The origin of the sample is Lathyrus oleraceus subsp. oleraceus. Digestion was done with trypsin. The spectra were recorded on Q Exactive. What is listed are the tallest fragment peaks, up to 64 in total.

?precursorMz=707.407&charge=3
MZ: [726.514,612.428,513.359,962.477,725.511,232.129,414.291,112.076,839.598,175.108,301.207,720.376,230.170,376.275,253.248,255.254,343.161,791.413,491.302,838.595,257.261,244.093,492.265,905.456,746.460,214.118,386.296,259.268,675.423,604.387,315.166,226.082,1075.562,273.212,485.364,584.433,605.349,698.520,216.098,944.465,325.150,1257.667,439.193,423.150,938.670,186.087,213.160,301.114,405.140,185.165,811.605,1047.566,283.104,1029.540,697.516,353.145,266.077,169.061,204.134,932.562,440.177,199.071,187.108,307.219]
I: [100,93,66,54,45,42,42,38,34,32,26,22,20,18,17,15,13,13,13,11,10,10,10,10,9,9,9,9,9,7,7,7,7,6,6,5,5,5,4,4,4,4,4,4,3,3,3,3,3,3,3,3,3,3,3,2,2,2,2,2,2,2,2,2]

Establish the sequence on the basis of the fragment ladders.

Precursor neutral mass is 2119.199 Da (m/z 707.407, charge state 3+).

For the y series, read from the C-terminus and start from water plus a proton (19.018):
y1 376.275: +357.257 = K(+229.16)
y2 491.302: +115.027 = D
y3 604.387: +113.085 = L/I
y4 675.423: +71.036 = A
y5 746.460: +71.037 = A
y7 932.562: +186.102 = a gap that may be S + V (this step gives no order)
Mass difference, last y ion to MH+: 1187.64 = a stretch of undetermined residues

The b-ion series, read from the N-terminus, with a start of 1.007 (one proton):
b2 492.265: +491.258 = a gap that may be D + F, or M + M, after taking off the terminal +229.16 (this step gives no order)
b3 605.349: +113.084 = L/I
b4 720.376: +115.027 = D
b5 791.413: +71.037 = A
b6 905.456: +114.043 = N
b7 962.477: +57.021 = G
b8 1075.562: +113.085 = L/I

Between the cleavages of b 1075.562 and y 932.562, by the precursor mass: 113.09 = L/I

The steps fix [491.258]LDANGLL[186.102]AALDK[TMT6plex], where a mass stands for residues that they leave open. I and L are not distinguished.

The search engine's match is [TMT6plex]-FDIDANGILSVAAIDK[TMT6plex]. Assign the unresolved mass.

- [TMT6plex]-FD: calculated 491.258, observed 491.258
- SV: calculated 186.100, observed 186.102
Total: 2119.193 Da calculated, 2119.199 Da from the precursor.

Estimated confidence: 0.99
Peak annotations:
376.28	y1 +K[TMT6plex]
491.30	y2 +D
604.39	y3 +I
675.42	y4 +A
746.46	y5 +A
932.56	y7 +SV
492.27	b2 +[TMT6plex]-FD
605.35	b3 +I
720.38	b4 +D
791.41	b5 +A
905.46	b6 +N
962.48	b7 +G
1075.56	b8 +I
944.47	b7-H2O
1257.67	b10-H2O
1047.57	a8
230.17	whole tag